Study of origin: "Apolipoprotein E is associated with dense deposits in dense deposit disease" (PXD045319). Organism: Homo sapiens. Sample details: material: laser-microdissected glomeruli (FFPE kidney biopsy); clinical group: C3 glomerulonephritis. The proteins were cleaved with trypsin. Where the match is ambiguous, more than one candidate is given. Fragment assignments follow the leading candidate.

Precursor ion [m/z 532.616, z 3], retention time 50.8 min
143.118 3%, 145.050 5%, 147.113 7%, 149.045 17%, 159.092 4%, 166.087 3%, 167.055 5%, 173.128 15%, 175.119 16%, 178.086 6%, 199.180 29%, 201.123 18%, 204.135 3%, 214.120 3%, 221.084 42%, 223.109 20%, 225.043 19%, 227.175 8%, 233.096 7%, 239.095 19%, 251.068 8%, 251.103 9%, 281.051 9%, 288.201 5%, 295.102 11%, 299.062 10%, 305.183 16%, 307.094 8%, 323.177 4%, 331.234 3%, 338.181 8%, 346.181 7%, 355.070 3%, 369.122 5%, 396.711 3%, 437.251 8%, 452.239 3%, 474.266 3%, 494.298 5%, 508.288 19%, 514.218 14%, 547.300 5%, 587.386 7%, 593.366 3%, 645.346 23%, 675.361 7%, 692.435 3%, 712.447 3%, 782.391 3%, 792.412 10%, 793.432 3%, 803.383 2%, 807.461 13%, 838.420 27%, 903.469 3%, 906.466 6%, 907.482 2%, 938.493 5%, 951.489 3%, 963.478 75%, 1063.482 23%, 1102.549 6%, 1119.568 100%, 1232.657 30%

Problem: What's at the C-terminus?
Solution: R, arginine.

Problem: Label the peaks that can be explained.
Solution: [(175.119, "y1"), (338.181, "y2"), (437.251, "y3"), (508.288, "y4"), (645.346, "y5"), (323.177, "y5++"), (792.412, "y6"), (396.711, "y6++"), (906.466, "y7"), (963.478, "y8"), (1119.568, "y9"), (1232.657, "y10"), (251.103, "b2"), (951.489, "b8"), (1102.549, "y9-NH3"), (346.181, "b3-H2O"), (223.109, "a2"), (173.128, "internal SL-CO"), (199.180, "internal LI-CO"), (201.123, "internal SL"), (214.120, "internal K[+27.9949]G"), (227.175, "internal LI")]

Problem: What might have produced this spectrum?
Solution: {"YSLIK[+27.9949]GNFHAVYR": "90%"}

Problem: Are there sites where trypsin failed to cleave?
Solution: No missed sites.

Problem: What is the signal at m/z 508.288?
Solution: The ion observed at m/z 508.288 is y4. It represents the last 4 residues (AVYR), charge 1+.

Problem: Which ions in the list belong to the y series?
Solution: y1, y2, y3, y4, y5, y6, y7, y8, y9 and y10.